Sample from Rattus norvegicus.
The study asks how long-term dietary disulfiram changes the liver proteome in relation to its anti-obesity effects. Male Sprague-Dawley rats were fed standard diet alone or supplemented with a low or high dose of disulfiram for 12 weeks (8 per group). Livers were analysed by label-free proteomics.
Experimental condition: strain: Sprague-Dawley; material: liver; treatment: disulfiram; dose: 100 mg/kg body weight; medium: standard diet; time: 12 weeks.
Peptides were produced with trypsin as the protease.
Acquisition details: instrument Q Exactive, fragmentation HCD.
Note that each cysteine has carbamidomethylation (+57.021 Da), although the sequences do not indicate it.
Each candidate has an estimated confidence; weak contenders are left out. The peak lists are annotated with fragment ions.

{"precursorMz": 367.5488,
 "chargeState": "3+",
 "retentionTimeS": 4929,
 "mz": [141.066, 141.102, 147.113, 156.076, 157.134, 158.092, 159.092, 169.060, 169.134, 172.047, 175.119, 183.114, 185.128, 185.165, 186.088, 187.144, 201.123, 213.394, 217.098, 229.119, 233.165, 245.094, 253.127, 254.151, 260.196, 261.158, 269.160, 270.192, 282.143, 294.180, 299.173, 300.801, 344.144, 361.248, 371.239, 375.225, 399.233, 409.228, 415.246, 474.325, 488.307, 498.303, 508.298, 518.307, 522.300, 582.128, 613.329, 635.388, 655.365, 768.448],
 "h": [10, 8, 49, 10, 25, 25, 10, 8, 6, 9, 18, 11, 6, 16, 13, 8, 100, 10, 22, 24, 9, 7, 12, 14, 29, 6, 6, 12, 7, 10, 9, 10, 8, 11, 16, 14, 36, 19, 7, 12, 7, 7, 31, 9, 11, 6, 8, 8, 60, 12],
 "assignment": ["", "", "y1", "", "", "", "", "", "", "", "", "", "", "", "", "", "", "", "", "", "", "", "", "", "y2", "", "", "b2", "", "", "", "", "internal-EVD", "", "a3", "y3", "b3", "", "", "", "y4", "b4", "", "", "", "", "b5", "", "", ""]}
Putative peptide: RLEVDIDIK
ID confidence: 99%
Molecular formula: C48H85N13O16 | Theoretical neutral mass: 1099.6237 Da | Error: +0.8 ppm | Share of listed intensity explained: 23% | Bonds covered: 7 of 8 | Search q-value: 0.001